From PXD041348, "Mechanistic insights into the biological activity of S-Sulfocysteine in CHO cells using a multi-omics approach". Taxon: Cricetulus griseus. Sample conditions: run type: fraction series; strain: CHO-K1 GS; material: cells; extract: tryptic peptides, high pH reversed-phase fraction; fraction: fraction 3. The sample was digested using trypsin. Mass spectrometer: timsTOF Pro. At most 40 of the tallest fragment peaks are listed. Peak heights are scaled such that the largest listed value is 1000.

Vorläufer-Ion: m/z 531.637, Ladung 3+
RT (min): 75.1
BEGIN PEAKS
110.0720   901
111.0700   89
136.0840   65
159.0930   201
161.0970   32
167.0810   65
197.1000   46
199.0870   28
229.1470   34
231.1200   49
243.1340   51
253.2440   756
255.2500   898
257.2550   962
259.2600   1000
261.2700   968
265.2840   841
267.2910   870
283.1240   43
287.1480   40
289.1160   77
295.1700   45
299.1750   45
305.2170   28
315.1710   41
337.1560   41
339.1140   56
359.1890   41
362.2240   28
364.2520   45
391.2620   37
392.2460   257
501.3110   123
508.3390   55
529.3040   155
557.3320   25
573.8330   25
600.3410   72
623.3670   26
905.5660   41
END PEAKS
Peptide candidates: unassigned
Measured neutral mass: 1591.889 Da